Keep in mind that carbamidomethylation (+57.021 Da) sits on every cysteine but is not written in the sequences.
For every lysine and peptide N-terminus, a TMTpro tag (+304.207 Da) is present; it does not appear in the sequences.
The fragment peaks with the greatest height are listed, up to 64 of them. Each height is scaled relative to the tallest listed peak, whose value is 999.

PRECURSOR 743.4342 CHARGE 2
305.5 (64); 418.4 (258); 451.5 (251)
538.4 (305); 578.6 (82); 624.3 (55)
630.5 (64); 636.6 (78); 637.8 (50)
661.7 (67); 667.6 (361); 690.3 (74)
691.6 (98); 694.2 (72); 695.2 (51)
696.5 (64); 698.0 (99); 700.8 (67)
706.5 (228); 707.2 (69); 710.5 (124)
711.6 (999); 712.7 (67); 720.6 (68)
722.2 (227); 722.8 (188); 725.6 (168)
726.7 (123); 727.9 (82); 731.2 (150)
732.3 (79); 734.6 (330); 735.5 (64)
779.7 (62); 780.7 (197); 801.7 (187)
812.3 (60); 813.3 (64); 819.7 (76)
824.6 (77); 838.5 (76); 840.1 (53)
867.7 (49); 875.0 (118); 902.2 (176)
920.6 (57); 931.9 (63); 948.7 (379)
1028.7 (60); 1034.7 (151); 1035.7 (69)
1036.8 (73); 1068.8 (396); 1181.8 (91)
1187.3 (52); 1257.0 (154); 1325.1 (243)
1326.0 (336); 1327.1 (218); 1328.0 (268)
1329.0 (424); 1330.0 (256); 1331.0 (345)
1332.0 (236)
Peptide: LCQIESK
Assignment confidence: secure
Explained intensity: 30% | Backbone bonds with an ion: 6 of 6 | Observed mass: 1484.854 Da | Order taken from the database: none
Peak labels:
451.5	y(1) +K
538.4	y(2) +S
667.6	y(3) +E
780.7	y(4) +I
1068.8	y(6) +CQ
418.4	b(1) +L
578.6	b(2) +C
706.5	b(3) +Q
819.7	b(4) +I
948.7	b(5) +E
801.7	b(4)-18
920.6	a(5)
734.6	precursor-18^2

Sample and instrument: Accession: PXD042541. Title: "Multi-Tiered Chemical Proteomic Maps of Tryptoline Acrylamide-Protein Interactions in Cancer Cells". The sample was obtained from Homo sapiens. Sample conditions: strain: Ramos; material: cells. Digestion was done with trypsin. Frag. method: CID. Fragment masses are of low resolution, good to about 0.5 m/z.